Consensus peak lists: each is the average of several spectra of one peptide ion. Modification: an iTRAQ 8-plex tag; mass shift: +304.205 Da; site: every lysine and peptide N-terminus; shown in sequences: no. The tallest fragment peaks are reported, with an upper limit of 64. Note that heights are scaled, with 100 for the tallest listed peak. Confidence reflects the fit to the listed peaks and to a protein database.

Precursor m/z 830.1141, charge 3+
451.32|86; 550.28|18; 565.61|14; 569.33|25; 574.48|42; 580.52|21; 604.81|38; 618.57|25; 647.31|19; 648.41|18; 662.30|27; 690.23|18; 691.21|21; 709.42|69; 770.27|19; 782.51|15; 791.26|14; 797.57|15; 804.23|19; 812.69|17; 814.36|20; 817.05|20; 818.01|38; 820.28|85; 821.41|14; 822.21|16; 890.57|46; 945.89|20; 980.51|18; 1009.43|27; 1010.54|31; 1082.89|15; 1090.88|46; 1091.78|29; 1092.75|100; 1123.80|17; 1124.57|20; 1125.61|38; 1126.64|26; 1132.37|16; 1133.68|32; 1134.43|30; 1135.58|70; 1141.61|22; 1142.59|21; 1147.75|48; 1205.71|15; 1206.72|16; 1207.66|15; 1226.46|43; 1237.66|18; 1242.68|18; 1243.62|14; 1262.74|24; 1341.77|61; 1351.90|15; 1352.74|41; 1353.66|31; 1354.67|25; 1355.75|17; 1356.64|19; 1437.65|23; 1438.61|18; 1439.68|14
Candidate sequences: {"TIVSEYGTADPDLLEEK": "near certain"}
Formula: C96[13C]14H178N24[15N]2O38; Bond coverage: 6 of 16; Order not fixed by the main ion series: T1-V3, S4-A9, P11-L14
Explained peaks:
* 451.32 = y1
* 569.33 = b8-H2O 2+
* 574.48 = y7 2+
* 580.52 = y2
* 604.81 = b9-H2O 2+
* 618.57 = b3
* 709.42 = y3
* 890.57 = b14 2+
* 1010.54 = b16-H2O 2+
* 1147.75 = y7
* 1262.74 = y8
* 1341.77 = b10

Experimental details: The biological source of the sample is Arabidopsis thaliana. The data were collected using CID fragmentation. Fragment tolerance: 0.5 m/z.